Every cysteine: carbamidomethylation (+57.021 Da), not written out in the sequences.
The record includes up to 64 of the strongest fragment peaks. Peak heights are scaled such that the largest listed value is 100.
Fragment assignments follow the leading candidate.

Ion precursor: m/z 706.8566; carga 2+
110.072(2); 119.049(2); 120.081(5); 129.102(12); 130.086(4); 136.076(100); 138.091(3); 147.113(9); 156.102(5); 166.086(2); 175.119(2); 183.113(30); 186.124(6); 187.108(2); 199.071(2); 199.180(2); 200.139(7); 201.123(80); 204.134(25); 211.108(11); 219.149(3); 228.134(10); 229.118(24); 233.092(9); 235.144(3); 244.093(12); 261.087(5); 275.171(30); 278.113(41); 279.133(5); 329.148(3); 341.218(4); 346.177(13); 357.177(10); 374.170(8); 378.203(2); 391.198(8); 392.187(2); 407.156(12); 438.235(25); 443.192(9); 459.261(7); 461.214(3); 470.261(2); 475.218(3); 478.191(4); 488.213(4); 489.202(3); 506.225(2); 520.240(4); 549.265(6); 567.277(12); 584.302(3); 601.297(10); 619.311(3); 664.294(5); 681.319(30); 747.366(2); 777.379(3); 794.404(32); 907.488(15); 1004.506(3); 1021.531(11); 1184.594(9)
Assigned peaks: Imm-Y 136.076, a2 201.123, int YN 278.113, y7 794.404, y6 681.319, y3 275.171, y4 438.235, y2 204.134, b2 229.118, y8 907.488, y5 567.277, int NE 244.093, y1-H2O 129.102, int NEY 407.156, y9 1021.531, b2-H2O 211.108, int NL 228.134, b5-H2O 601.297, int LNE 357.177, y10 1184.594, y1 147.113, int YNL 391.198, b3-H2O 374.170, int NL-CO 200.139, y2-H2O 186.124, y5-H2O 549.265, y6-NH3 664.294, b4-H2O 488.213, int NLL 341.218, int NEYA 478.191, y1-NH3 130.086, int LNEY 520.240, b4-NH3 489.202, y9-NH3 1004.506, b5 619.311, y7-NH3 777.379, b4 506.225, int LLNE 470.261, y2-NH3 187.108
Peptide call: EVYNLLNEYAGK, very high, 99%
Modified residues: none; Chemical formula: C64H97N15O21; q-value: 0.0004; Precursor neutral mass: 1411.699 Da

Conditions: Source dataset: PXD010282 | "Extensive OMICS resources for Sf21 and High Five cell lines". The study's record names Spodoptera frugiperda and Trichoplusia ni. Conditions of this sample: strain: Sf21; material: cells; extract: tryptic peptides, high pH reversed-phase prefractionated; method: MaxQuant Andromeda peak list, HCD FTMS. Peptides were generated by digestion with trypsin. Fragment peaks have been charge-reduced to 1+ wherever their charge could be determined.